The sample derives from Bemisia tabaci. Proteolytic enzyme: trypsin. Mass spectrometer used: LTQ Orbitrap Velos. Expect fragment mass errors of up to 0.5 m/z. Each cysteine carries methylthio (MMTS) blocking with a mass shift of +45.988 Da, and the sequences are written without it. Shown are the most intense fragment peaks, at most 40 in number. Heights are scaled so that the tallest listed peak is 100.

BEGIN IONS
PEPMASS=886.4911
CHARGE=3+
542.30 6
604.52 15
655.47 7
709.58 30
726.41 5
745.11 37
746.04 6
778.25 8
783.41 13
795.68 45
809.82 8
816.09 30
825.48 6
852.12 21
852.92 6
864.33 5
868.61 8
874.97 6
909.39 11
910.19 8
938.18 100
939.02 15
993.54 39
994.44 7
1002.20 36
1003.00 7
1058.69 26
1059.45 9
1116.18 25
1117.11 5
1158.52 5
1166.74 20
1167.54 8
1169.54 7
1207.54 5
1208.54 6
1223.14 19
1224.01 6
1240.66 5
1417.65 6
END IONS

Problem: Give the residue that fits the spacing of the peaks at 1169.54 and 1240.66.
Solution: Gap of 71.12 observed, consistent with residue mass 71.04 for alanine (A).

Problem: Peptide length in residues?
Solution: 25 residues in total.

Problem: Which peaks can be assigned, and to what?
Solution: 726.41 is y6 | 825.48 is y7 | 1207.54 is y11 | 604.52 is y11²⁺ | 1417.65 is y13 | 709.58 is y13²⁺ | 745.11 is y14²⁺ | 795.68 is y15²⁺ | 852.12 is y16²⁺ | 909.39 is y17²⁺ | 938.18 is y18²⁺ | 1058.69 is y20²⁺ | 1116.18 is y21²⁺ | 1166.74 is y22²⁺ | 778.25 is y22³⁺ | 1223.14 is y23²⁺ | 816.09 is y23³⁺ | 542.30 is b5 | 783.41 is b7 | 1169.54 is b11 | 1240.66 is b12 | 1002.20 is y19²⁺ or b20²⁺

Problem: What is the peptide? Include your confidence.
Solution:
  LVLTDLQGDLTAPLPSVVVAQHQDK, secure, 99%

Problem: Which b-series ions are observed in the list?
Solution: b5, b7, b11 and b12.

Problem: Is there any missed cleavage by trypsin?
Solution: No, none.

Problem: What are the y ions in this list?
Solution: y6, y7, y11, y13, y14, y15, y16, y17, y18, y20, y21, y22 and y23.

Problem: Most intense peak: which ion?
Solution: Peak m/z 938.18 -> y18²⁺: the last 18 residues (GDLTAPLPSVVVAQHQDK), charge 2+.